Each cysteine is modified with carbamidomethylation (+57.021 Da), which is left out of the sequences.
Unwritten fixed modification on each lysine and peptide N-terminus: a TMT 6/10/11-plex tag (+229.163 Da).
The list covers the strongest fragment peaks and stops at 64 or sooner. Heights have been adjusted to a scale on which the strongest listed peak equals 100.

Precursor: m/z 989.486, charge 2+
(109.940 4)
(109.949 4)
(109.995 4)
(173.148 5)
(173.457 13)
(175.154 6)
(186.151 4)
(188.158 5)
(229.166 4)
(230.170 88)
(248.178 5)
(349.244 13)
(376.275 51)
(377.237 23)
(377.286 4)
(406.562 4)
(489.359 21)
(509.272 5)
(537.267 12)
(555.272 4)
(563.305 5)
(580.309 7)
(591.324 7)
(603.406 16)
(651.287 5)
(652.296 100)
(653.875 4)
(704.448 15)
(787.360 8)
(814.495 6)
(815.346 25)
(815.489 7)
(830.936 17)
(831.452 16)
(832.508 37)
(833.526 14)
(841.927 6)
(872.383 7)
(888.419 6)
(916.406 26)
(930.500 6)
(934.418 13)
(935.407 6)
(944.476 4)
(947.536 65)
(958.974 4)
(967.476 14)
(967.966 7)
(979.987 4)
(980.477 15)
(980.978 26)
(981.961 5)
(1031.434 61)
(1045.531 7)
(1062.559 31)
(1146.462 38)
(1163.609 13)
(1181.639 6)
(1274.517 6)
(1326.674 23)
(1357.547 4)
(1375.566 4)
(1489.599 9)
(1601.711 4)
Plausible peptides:
#1 FCDYTN(deam)DQTNLK, probability 99%
PTMs: deamidation on N6
Calculated monoisotopic mass: 1976.9555 Da
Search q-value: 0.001
Residues whose order the peaks leave open: none
Peaks accounted for:
- 230.170: tag ion
- 349.244: a1
- 376.275: y1
- 377.237: b1
- 489.359: y2
- 509.272: a2
- 537.267: b2
- 603.406: y3
- 652.296: b3
- 704.448: y4
- 814.495: y5-H2O
- 815.489: y5-NH3
- 832.508: y5
- 916.406: b5
- 930.500: y6-NH3
- 947.536: y6
- 980.477: parent-H2O²⁺
- 980.978: parent-NH3²⁺
- 1031.434: b6
- 1045.531: y7-NH3
- 1062.559: y7
- 1146.462: b7
- 1163.609: y8
- 1274.517: b8
- 1326.674: y9
- 1357.547: b9-H2O
- 1375.566: b9
- 1489.599: b10

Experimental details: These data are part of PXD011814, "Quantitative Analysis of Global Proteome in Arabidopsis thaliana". Source species: Arabidopsis thaliana. Digestion enzyme: trypsin. The fragmentation method was HCD, and the measurements were made on Q Exactive.